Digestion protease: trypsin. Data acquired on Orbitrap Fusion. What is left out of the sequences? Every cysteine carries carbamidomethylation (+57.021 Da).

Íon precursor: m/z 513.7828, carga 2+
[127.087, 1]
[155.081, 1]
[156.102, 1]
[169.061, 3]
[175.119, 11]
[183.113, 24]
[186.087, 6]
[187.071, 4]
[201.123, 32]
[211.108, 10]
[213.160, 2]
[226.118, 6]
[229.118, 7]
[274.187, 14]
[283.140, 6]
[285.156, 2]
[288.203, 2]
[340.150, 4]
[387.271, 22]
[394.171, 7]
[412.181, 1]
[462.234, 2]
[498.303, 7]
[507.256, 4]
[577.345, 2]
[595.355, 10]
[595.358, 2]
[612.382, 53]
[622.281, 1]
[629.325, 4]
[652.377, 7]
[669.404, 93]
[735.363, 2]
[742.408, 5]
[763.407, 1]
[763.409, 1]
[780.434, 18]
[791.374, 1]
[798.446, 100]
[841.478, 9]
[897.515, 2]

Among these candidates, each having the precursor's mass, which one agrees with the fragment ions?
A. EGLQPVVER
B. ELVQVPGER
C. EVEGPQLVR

EVEGPQLVR (C).

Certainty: 99%
Fragment matches:
mz,ion
798.446,y7
669.404,y6
612.382,y5
201.123,a2
387.271,y3
780.434,y7-H2O
274.187,y2
175.119,y1
595.355,y5-NH3
211.108,b2-H2O
229.118,b2
652.377,y6-NH3
498.303,y4-NH3
283.140,GPQ internal
226.118,PQ internal
187.071,EG internal
340.150,b3-H2O
169.061,EG-H2O internal
213.160,LV internal
897.515,y8
735.363,b7-H2O
155.081,GP internal
127.087,GP-CO internal
622.281,b6-H2O
412.181,EGPQ internal